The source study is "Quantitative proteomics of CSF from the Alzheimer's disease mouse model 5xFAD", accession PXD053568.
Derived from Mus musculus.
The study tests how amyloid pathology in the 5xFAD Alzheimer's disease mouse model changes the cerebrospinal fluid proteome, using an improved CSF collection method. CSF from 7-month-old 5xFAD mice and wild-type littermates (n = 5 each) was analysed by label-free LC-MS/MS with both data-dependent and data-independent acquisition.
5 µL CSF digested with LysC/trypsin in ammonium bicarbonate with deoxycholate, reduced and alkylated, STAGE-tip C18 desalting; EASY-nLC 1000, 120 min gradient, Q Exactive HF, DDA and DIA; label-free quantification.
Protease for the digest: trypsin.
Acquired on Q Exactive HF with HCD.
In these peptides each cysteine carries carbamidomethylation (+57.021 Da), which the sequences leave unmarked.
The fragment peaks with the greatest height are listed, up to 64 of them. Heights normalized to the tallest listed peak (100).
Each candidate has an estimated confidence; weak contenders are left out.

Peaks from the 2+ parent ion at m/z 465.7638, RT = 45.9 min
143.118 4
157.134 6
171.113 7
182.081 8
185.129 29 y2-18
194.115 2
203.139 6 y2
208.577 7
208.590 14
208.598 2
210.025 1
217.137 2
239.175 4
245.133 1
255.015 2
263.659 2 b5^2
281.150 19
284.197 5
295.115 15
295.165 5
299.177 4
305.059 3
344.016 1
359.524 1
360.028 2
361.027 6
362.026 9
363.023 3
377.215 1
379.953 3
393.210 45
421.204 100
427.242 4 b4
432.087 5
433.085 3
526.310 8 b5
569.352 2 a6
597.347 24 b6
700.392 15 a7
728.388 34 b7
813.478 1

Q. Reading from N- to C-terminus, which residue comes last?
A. A, alanine.

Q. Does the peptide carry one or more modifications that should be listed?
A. No, none.

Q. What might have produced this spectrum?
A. RAAQVAMIA 99%

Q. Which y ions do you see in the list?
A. y2.

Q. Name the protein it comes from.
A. Angiotensinogen (Agt, P11859), residues 93 to 101.

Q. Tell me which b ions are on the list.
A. b4, b5, b6 and b7.